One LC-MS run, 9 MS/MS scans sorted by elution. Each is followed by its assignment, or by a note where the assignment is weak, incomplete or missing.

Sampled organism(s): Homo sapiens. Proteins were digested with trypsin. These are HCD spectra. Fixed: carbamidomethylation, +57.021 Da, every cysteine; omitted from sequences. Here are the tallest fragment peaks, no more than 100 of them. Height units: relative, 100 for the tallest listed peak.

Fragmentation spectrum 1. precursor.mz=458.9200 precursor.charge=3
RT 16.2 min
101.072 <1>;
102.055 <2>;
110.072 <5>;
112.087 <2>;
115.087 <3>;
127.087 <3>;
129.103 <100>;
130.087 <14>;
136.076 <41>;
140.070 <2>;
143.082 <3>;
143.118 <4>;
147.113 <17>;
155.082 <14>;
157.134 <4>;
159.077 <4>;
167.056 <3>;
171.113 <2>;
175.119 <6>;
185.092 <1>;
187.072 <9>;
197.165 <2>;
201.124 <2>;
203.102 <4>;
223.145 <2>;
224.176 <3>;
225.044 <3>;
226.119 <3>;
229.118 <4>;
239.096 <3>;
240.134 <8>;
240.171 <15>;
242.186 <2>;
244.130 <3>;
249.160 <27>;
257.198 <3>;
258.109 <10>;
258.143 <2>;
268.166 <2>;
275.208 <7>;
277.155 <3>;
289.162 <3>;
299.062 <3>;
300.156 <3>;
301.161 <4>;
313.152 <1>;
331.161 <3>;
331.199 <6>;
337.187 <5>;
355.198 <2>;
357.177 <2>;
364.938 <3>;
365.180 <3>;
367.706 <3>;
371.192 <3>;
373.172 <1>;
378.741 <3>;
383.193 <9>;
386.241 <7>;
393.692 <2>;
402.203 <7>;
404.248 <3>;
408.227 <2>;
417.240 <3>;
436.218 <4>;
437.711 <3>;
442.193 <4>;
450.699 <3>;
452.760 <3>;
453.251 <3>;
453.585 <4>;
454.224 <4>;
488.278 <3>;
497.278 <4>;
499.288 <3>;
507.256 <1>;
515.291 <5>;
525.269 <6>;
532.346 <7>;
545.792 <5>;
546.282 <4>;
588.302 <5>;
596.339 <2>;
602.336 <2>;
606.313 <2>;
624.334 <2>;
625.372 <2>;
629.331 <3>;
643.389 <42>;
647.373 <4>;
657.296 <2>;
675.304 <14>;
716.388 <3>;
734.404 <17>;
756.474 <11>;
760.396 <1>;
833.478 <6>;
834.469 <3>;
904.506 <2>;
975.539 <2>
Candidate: (+43.01)-KIDAAVSDKEKK
ID confidence: 90%
Also possible: none in contention
Marked peaks: [(102.055, "Imm-E"), (129.103, "y1-H2O"), (130.087, "y1-NH3"), (147.113, "y1"), (240.134, "internal AVS-H2O"), (257.198, "a2"), (258.109, "internal DAA"), (258.143, "internal AVS"), (268.166, "b2-NH3"), (275.208, "y2"), (300.156, "internal IDA"), (313.152, "internal SDK-H2O"), (331.161, "internal SDK"), (357.177, "internal DAAV"), (367.706, "y6²⁺"), (371.192, "internal IDAA"), (373.172, "internal DKE"), (383.193, "b3-NH3"), (386.241, "y3-H2O"), (404.248, "y3"), (417.240, "y7²⁺"), (452.760, "y8²⁺"), (453.251, "prec-NH3³⁺"), (453.585, "prec-NH3³⁺ iso1"), (488.278, "y9²⁺"), (525.269, "b5-NH3"), (532.346, "y4"), (545.792, "y10²⁺"), (602.336, "y11²⁺"), (606.313, "b11-NH3²⁺"), (624.334, "b6-NH3"), (647.373, "y5"), (716.388, "y6-H2O"), (734.404, "y6"), (833.478, "y7"), (904.506, "y8"), (975.539, "y9")]

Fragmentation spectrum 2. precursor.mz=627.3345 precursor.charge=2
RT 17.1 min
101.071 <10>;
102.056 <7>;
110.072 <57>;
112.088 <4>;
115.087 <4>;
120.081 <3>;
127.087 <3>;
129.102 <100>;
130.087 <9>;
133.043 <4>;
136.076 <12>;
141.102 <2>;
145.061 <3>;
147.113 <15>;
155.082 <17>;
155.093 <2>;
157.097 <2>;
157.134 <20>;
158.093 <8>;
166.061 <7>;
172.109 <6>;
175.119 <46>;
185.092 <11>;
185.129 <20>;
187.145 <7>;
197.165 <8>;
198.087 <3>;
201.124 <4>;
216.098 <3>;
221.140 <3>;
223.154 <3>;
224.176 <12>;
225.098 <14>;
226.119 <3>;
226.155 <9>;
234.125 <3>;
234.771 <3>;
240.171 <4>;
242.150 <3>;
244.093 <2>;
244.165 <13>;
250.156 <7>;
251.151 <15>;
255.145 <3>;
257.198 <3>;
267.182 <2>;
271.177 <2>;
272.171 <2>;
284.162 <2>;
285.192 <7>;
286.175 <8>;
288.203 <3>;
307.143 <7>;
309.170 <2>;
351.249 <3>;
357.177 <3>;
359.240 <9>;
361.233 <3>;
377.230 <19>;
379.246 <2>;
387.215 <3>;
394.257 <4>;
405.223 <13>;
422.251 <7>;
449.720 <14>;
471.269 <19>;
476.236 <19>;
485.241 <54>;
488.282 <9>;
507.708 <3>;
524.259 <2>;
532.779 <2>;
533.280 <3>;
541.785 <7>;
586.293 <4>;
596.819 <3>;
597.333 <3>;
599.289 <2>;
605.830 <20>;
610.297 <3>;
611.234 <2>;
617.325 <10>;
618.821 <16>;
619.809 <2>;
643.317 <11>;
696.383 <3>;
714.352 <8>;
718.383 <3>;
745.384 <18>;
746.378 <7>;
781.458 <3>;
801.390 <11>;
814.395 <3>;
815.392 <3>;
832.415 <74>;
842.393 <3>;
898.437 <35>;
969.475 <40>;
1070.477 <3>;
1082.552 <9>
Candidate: (+43.01)-KIHSQEEALR
ID confidence: 99%
Also possible: none in contention
Marked peaks: [(101.071, "Imm-Q"), (102.056, "Imm-E"), (110.072, "Imm-H"), (112.088, "Imm-R-NH3"), (157.134, "internal AL-CO"), (158.093, "y1-NH3"), (172.109, "b1"), (175.119, "y1"), (185.129, "internal AL"), (198.087, "internal SQ-H2O"), (216.098, "internal SQ"), (223.154, "internal IH-CO"), (225.098, "internal HS"), (251.151, "internal IH"), (257.198, "a2"), (267.182, "b2-H2O"), (271.177, "y2-NH3"), (285.192, "b2"), (288.203, "y2"), (309.170, "y5²⁺"), (359.240, "y3"), (394.257, "a3"), (405.223, "b3-NH3"), (422.251, "b3"), (476.236, "y8-H2O²⁺"), (485.241, "y8²⁺"), (488.282, "y4"), (532.779, "y9-H2O²⁺"), (541.785, "y9²⁺"), (617.325, "y5"), (618.821, "prec-NH3²⁺"), (745.384, "y6"), (815.392, "y7-NH3"), (832.415, "y7"), (969.475, "y8"), (1082.552, "y9")]

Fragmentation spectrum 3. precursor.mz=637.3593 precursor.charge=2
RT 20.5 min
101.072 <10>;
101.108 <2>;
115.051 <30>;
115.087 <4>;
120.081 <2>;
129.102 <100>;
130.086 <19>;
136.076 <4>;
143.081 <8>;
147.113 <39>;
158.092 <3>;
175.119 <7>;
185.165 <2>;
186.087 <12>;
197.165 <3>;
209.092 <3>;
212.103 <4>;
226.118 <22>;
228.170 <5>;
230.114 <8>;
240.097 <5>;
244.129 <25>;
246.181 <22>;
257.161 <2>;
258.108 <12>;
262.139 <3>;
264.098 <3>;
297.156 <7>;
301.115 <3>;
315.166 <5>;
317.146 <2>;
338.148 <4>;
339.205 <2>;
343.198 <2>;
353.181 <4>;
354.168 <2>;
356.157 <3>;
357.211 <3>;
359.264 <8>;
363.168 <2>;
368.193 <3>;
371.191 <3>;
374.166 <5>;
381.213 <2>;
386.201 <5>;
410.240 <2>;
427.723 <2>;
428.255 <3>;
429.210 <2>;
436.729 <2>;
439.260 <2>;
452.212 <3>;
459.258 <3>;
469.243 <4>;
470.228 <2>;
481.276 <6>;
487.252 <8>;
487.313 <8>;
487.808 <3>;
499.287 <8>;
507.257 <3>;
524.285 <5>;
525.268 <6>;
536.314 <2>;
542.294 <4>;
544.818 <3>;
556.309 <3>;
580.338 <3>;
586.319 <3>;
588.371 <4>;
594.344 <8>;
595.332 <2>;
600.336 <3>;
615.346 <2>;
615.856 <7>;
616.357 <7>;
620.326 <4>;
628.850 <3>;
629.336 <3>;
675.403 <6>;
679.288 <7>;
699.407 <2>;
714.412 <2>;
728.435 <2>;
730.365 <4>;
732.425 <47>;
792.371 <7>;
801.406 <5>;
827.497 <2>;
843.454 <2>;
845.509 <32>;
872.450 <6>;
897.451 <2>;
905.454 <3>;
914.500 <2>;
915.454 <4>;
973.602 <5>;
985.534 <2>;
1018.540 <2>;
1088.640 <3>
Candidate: (+43.01)-AADKLGSTQIVK
ID confidence: 99%
Also possible: none in contention
Marked peaks: [(101.072, "Imm-Q"), (101.108, "Imm-K"), (115.051, "b1"), (129.102, "y1-H2O"), (130.086, "y1-NH3"), (147.113, "y1"), (158.092, "a2"), (186.087, "b2"), (228.170, "y2-H2O"), (246.181, "y2"), (301.115, "b3"), (315.166, "internal ADK"), (317.146, "internal STQ"), (343.198, "internal TQI"), (357.211, "internal DKL"), (359.264, "y3"), (374.166, "internal GSTQ"), (429.210, "b4"), (524.285, "b5-H2O"), (525.268, "b5-NH3"), (542.294, "b5"), (544.818, "y10²⁺"), (580.338, "y11²⁺"), (588.371, "y5"), (628.850, "prec-NH3²⁺"), (675.403, "y6"), (714.412, "y7-H2O"), (732.425, "y7"), (827.497, "y8-H2O"), (845.509, "y8"), (897.451, "b9-H2O"), (915.454, "b9"), (973.602, "y9"), (1088.640, "y10")]
Probable second peptide in the scan: QELILSNSEDK/2 at m/z 638.33, with b2 258.108, y2 262.139, b3 371.191, y6 679.288, y7 792.371, y8 905.454, y9 1018.540

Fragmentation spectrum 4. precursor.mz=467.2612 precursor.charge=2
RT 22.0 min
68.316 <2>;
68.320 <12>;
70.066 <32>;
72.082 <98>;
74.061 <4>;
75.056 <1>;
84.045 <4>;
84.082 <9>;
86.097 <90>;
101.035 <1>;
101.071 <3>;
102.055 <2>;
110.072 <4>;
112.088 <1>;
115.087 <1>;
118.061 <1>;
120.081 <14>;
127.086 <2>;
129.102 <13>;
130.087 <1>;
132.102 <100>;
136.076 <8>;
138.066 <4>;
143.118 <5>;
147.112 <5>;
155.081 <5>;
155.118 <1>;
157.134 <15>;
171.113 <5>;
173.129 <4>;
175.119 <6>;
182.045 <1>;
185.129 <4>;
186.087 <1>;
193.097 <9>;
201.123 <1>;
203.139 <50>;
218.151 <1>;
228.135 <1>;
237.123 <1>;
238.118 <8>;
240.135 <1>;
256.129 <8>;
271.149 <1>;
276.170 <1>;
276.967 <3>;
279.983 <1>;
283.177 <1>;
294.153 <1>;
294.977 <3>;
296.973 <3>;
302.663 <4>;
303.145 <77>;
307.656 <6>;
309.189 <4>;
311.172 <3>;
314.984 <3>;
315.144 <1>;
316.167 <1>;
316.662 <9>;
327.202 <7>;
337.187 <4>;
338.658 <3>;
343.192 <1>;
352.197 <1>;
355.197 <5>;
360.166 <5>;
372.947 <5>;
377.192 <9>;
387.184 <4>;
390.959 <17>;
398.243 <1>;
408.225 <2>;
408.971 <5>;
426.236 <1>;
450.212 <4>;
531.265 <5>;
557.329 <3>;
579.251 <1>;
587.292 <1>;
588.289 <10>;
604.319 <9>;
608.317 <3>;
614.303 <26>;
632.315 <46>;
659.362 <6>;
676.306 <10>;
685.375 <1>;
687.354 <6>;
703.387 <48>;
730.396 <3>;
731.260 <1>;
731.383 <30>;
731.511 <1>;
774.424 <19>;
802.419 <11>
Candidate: MAVTN(+0.98)LKR
ID confidence: 30%
Also possible: none in contention
Marked peaks: [(72.082, "Imm-V"), (74.061, "Imm-T"), (84.082, "Imm-K-NH3"), (86.097, "Imm-L/I"), (112.088, "Imm-R-NH3"), (175.119, "y1")]

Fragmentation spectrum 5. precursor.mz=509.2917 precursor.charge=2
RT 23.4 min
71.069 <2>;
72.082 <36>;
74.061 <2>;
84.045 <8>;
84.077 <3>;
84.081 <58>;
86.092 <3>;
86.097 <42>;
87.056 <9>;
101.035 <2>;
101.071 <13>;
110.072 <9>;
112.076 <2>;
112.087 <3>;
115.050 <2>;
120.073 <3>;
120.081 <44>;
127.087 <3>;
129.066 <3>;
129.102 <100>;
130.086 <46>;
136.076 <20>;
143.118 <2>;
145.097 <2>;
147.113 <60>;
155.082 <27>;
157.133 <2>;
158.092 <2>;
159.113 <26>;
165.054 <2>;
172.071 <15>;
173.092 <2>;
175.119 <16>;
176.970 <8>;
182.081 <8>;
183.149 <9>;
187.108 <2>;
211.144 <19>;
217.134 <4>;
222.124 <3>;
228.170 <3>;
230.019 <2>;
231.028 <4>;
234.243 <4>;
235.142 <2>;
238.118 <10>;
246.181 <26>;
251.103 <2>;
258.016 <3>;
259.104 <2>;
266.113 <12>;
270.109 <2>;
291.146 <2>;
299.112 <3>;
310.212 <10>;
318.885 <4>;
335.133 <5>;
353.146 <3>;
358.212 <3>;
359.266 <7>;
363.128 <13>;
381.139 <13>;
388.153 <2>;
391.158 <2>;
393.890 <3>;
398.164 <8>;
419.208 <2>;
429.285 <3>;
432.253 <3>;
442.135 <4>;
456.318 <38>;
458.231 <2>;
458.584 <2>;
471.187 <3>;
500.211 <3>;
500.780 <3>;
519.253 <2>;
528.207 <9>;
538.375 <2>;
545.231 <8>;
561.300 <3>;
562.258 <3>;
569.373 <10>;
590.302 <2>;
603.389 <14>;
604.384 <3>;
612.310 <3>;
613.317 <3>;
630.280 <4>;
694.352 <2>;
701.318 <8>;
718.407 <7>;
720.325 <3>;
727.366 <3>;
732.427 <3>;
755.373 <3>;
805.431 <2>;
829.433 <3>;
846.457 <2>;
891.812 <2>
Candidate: (+43.01)-KQDFPLVK
ID confidence: 99%
Also possible: none in contention
Marked peaks: [(72.082, "Imm-V"), (84.045, "Imm-Q-NH3"), (84.081, "Imm-K-NH3"), (86.097, "Imm-L/I"), (101.071, "Imm-Q"), (120.081, "Imm-F"), (129.102, "y1-H2O"), (130.086, "y1-NH3"), (147.113, "y1"), (228.170, "y2-H2O"), (246.181, "y2"), (310.212, "internal PLV"), (358.212, "internal FPL"), (359.266, "y3"), (391.158, "internal QDF"), (398.164, "b3-NH3"), (456.318, "y4"), (500.780, "prec-NH3²⁺"), (545.231, "b4-NH3"), (562.258, "b4"), (603.389, "y5"), (718.407, "y6"), (755.373, "b6-NH3"), (829.433, "y7-NH3"), (846.457, "y7")]

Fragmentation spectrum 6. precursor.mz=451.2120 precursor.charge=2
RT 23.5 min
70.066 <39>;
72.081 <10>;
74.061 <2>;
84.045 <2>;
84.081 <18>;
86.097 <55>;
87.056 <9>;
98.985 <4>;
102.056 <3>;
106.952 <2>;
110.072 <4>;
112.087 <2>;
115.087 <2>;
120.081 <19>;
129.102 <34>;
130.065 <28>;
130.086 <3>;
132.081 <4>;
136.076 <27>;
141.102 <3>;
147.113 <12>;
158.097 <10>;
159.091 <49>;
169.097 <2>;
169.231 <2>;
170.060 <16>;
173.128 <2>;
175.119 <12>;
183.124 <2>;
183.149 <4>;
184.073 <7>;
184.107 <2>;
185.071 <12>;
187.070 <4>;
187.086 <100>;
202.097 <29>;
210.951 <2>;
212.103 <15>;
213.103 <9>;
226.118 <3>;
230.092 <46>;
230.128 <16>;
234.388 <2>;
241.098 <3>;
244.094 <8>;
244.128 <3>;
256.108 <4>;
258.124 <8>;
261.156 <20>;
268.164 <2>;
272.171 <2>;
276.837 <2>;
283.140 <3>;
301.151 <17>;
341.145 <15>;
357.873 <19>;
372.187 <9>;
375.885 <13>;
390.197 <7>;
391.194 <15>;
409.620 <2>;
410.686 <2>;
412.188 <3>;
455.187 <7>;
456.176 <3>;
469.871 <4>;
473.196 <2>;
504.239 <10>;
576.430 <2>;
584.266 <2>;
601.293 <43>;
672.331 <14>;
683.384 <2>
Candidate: (+43.01)-WAPNENK
ID confidence: 99%
Also possible: none in contention
Marked peaks: [(70.066, "Imm-P"), (84.045, "Imm-E-H2O"), (84.081, "Imm-K-NH3"), (87.056, "Imm-N"), (102.056, "Imm-E"), (129.102, "y1-H2O"), (130.086, "y1-NH3"), (147.113, "y1"), (159.091, "Imm-W"), (202.097, "a1"), (230.092, "b1"), (244.128, "y2-NH3"), (261.156, "y2"), (283.140, "internal APN"), (301.151, "y5²⁺"), (341.145, "internal PNE"), (372.187, "y3-H2O"), (390.197, "y3"), (455.187, "internal PNEN"), (504.239, "y4"), (584.266, "y5-NH3"), (601.293, "y5"), (672.331, "y6")]

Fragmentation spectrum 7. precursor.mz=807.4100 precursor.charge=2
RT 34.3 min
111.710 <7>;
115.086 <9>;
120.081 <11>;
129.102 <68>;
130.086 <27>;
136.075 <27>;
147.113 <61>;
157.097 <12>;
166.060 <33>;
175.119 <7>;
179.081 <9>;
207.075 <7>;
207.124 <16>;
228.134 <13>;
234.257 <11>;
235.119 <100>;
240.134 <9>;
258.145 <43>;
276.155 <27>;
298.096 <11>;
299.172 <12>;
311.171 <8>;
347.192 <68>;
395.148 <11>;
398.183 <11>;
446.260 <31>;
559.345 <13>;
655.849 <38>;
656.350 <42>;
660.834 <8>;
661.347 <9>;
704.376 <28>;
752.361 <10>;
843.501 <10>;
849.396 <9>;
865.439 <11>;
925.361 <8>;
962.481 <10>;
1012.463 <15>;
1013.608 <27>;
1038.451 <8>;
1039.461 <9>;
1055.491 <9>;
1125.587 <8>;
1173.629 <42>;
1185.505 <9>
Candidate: (+43.01)-YPHCAVNGLLVAEK
ID confidence: 99%
Also possible: none in contention
Marked peaks: [(129.102, "y1-H2O"), (130.086, "y1-NH3"), (136.075, "Imm-Y"), (147.113, "y1"), (179.081, "a1"), (207.075, "b1"), (207.124, "internal PH-CO"), (235.119, "internal PH"), (258.145, "y2-H2O"), (276.155, "y2"), (298.096, "internal HC"), (347.192, "y3"), (395.148, "internal PHC"), (446.260, "y4"), (559.345, "y5"), (655.849, "y12²⁺"), (656.350, "y12²⁺ iso1"), (660.834, "b12-H2O²⁺"), (704.376, "y13²⁺"), (843.501, "y8"), (925.361, "b8-NH3"), (1013.608, "y10"), (1038.451, "b9-NH3"), (1039.461, "b9-NH3 iso1"), (1173.629, "y11")]

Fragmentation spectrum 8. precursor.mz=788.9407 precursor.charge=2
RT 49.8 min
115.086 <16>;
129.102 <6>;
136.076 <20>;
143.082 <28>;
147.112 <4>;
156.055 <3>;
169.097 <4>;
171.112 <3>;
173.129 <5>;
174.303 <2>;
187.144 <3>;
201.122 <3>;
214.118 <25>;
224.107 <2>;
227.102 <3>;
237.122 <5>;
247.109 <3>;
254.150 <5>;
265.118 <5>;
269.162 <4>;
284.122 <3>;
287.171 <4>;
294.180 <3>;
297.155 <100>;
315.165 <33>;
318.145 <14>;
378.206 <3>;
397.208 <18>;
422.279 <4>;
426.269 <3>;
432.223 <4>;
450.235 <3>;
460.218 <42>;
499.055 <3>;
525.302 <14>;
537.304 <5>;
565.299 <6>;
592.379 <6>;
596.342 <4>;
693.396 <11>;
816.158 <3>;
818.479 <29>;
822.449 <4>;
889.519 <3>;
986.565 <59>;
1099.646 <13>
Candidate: (+43.01)-VATYLPAPEGLKFK
ID confidence: 99%
Also possible: none in contention
Marked peaks: [(115.086, "a1"), (129.102, "y1-H2O"), (136.076, "Imm-Y"), (143.082, "b1"), (147.112, "y1"), (169.097, "internal PA"), (171.112, "internal GL"), (214.118, "b2"), (227.102, "internal PE"), (237.122, "internal TY-CO"), (247.109, "internal TY-H2O"), (265.118, "internal TY"), (284.122, "internal PEG"), (287.171, "a3"), (294.180, "y2"), (297.155, "b3-H2O"), (315.165, "b3"), (397.208, "internal PEGL"), (422.279, "y3"), (460.218, "b4-H2O"), (525.302, "internal PEGLK"), (565.299, "internal PAPEGL"), (592.379, "y5"), (818.479, "y7"), (889.519, "y8"), (986.565, "y9"), (1099.646, "y10")]

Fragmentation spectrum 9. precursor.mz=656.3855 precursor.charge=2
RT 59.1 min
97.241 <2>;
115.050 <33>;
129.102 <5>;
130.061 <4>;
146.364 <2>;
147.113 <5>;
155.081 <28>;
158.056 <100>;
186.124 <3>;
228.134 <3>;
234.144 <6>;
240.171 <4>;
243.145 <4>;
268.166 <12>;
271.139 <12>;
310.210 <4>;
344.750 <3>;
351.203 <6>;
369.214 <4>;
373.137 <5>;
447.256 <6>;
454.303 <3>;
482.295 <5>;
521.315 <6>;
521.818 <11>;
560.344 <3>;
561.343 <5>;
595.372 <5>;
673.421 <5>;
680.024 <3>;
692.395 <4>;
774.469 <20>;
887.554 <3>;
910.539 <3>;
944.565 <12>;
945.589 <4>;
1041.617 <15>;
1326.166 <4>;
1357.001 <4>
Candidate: (+43.01)-NIPGITLLNVSK
ID confidence: 99%
Also possible: none in contention
Marked peaks: [(129.102, "y1-H2O"), (130.061, "a1"), (147.113, "y1"), (155.081, "internal PG"), (158.056, "b1"), (228.134, "internal LN"), (234.144, "y2"), (243.145, "a2"), (268.166, "internal IPG"), (271.139, "b2"), (369.214, "internal PGIT"), (447.256, "y4"), (482.295, "internal PGITL"), (521.315, "y10²⁺"), (560.344, "y5"), (673.421, "y6"), (774.469, "y7"), (887.554, "y8"), (944.565, "y9"), (1041.617, "y10")]